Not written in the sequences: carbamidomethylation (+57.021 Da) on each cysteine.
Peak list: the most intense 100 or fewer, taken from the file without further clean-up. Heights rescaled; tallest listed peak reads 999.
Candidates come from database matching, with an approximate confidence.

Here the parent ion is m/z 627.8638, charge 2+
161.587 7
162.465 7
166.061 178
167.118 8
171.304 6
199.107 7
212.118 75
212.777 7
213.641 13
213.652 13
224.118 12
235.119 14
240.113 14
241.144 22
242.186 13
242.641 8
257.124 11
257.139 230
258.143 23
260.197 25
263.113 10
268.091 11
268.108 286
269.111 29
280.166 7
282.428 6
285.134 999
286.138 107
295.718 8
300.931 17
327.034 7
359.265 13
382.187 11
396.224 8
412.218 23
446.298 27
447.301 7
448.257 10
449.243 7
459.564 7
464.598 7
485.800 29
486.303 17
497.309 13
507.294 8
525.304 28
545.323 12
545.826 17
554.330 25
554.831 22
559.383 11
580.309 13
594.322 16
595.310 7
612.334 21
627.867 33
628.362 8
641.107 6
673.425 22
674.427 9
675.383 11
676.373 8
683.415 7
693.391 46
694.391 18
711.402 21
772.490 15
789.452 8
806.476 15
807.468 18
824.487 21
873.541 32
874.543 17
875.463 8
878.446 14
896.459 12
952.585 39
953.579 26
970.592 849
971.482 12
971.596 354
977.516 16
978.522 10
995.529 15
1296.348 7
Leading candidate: FHPTVNLSVLK 99%
Modifications: none
Monoisotopic mass: 1253.7132 Da
Precursor error: -0.1 ppm
Intensity explained: 74%
Cleavages seen: 9 of 10
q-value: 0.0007
Ion assignments: 260.20 is y2, 359.27 is y3, 446.30 is y4, 559.38 is y5, 673.43 is y6, 772.49 is y7, 873.54 is y8, 970.59 is y9, 485.80 is y9++, 554.33 is y10++, 285.13 is b2, 382.19 is b3, 896.46 is b8, 995.53 is b9, 242.19 is y2-H2O, 952.59 is y9-H2O, 545.32 is y10-H2O++, 878.45 is b8-H2O, 977.52 is b9-H2O, 257.14 is a2, 627.87 is precursor++, 199.11 is PT internal, 235.12 is HP internal, 412.22 is PTVN internal, 525.30 is PTVNL internal, 612.33 is PTVNLS internal, 258.14 is a2 isotope, 286.14 is b2 isotope, 447.30 is y4 isotope, 486.30 is y9++ isotope, 554.83 is y10++ isotope, 674.43 is y6 isotope, 874.54 is y8 isotope, 971.60 is y9 isotope, 978.52 is b9-H2O isotope

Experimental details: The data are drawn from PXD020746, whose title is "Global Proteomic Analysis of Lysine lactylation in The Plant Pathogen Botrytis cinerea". Proteome-wide survey of lysine lactylation in the necrotrophic plant pathogen Botrytis cinerea. Mycelial proteins from a pooled set of cultures were digested, lactylated peptides were enriched with a pan anti-lactyllysine antibody and identified by LC-MS/MS; there is no comparison between conditions. Mycelia grown in YEPD, lysed in urea buffer, TCA/acetone precipitated, trypsin digested, high-pH reverse-phase fractionated, anti-lactyllysine immunoaffinity enriched; nanoLC C18 reversed-phase, Q Exactive Orbitrap data-dependent MS/MS. Conditions of this sample: organism: Botrytis cinerea; strain: B05.10; material: mycelium; genotype: wild type; medium: YEPD; extract: anti-lactyllysine enriched tryptic peptides. Digestion enzyme: trypsin. MS/MS on Q Exactive HF, fragmentation by HCD.